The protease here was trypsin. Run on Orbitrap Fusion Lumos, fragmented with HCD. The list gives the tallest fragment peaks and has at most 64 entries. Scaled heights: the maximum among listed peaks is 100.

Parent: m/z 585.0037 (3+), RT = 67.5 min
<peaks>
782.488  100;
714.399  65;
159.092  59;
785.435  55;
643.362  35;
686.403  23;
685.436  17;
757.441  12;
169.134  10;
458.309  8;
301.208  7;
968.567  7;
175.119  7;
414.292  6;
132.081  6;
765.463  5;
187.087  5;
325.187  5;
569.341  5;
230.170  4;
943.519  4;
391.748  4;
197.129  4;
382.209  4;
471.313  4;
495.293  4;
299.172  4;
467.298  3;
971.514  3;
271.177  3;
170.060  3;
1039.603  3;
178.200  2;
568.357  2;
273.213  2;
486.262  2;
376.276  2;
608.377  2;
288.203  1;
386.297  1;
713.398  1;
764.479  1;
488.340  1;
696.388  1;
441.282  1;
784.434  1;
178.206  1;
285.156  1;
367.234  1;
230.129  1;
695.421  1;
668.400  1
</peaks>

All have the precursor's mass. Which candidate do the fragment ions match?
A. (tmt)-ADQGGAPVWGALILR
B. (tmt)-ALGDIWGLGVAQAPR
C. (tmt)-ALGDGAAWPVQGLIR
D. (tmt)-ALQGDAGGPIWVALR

(tmt)-ALGDGAAWPVQGLIR, option C. Matches (b and y ions) = 3 for A, 4 for B, 15 for C and 9 for D.

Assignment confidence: almost certain
Ion assignments: 159.092 immonium W; 169.134 internal PV-CO; 175.119 y1; 197.129 internal PV; 230.170 cleaved tag; 271.177 y2-NH3; 273.213 a1; 285.156 internal VQG; 288.203 y2; 299.172 internal QGL; 301.208 b1; 325.187 internal PVQ; 382.209 internal PVQG; 386.297 a2; 391.748 y7^2+; 414.292 b2; 441.282 y4-NH3; 458.309 y4; 471.313 b3; 495.293 internal PVQGL; 569.341 y5-NH3; 608.377 internal PVQGLI; 643.362 b5; 685.436 y6; 686.403 a6; 696.388 b6-H2O; 714.399 b6; 757.441 a7; 765.463 y7-NH3; 782.488 y7; 785.435 b7; 943.519 a8; 968.567 y8; 971.514 b8; 1039.603 y9